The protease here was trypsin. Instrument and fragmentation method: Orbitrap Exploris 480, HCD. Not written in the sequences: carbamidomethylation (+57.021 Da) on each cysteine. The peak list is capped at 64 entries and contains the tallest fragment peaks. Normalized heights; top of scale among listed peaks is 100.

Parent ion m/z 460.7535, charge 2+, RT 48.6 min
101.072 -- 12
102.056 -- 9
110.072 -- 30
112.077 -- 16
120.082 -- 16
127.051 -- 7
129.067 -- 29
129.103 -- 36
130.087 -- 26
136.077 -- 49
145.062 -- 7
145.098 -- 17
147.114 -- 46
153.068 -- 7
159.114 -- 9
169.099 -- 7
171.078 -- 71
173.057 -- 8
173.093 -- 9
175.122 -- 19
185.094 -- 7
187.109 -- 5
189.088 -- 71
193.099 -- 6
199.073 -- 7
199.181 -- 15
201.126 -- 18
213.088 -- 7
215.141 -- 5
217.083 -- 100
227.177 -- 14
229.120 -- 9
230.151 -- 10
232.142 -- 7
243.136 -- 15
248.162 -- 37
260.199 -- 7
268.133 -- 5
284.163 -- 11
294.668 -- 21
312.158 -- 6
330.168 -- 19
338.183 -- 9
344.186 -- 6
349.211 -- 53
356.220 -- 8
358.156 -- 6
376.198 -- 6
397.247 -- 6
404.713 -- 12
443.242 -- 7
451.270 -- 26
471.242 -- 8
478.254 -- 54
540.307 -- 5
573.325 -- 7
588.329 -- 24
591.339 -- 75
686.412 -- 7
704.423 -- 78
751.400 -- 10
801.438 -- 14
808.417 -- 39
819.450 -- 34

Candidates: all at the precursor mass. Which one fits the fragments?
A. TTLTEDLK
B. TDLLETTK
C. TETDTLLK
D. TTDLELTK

Pick B, TDLLETTK.

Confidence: 99%
Marked peaks: 147.114: y1+, 248.162: y2+, 349.211: y3+, 478.254: y4+, 591.339: y5+, 704.423: y6+, 819.450: y7+, 217.083: b2+, 330.168: b3+, 129.103: y1-H2O+, 130.087: y1-NH3+, 230.151: y2-H2O+, 573.325: y5-H2O+, 686.412: y6-H2O+, 801.438: y7-H2O+, 199.073: b2-H2O+, 312.158: b3-H2O+, 189.088: a2+, 199.181: internal LL-CO, 201.126: internal DL-CO, 215.141: internal LE-CO, 227.177: internal LL, 229.120: internal DL, 243.136: internal LE, 344.186: internal LET, 356.220: internal LLE, 102.056: E immonium